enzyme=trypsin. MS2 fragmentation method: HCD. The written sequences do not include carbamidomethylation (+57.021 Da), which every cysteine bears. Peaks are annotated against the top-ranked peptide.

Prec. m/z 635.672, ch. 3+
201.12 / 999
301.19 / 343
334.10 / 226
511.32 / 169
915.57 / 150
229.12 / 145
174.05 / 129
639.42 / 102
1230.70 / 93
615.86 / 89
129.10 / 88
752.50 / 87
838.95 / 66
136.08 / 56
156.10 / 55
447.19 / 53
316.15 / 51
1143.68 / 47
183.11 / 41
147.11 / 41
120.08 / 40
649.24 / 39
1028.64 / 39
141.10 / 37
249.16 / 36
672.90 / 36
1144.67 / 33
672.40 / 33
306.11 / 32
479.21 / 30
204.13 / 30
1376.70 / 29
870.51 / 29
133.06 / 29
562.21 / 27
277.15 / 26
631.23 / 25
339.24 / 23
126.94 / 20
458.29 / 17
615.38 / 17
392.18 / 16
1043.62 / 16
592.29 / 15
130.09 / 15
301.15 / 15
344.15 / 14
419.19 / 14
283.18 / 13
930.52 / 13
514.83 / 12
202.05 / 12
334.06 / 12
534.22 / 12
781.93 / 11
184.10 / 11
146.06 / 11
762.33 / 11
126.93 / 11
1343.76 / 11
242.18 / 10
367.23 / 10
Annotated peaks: 147.11 = y(1) +K, 204.13 = y(2) +G, 301.19 = y(3) +P, 511.32 = y(5) +PL, 639.42 = y(6) +K, 752.50 = y(7) +L, 915.57 = y(8) +Y, 458.29 = y(8)(2+), 1028.64 = y(9) +I, 514.83 = y(9)(2+), 1143.68 = y(10) +D, 1230.70 = y(11) +S, 615.86 = y(11)(2+), 672.40 = y(12)(2+) +L, 838.95 = y(14)(2+) +DW(+31.99), 229.12 = b(2) +DI, 344.15 = b(3) +D, 562.21 = b(4) +W(+31.99), 762.33 = b(6) +LS, 129.10 = y(1)-H2O, 130.09 = y(1)-NH3, 283.18 = y(3)-H2O, 201.12 = a(2), 316.15 = a(3), 534.22 = a(4), 242.18 = int(LK), 249.16 = int(IY-CO), 277.15 = int(IY), 306.11 = int(DW(+31.99)-CO), 334.10 = int(DW(+31.99)), 339.24 = int(LKP), 392.18 = int(DIY), 419.19 = int(W(+31.99)LS), 447.19 = int(IDW(+31.99)), 479.21 = int(SDIY), 136.08 = imm. Y, 672.90 = y(12)(2+) M+1
Best match: DIDW(+31.99)LSDIYLKPLPGK
Conf.: fairly high, 90%
Mods: dioxidation on W4 | Share of listed intensity explained: 83% | Backbone bonds with an ion: 13 of 15 | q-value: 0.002 | Precursor neutral mass: 1903.994 Da | Residues whose order the peaks leave open: D1-I2, P12-L13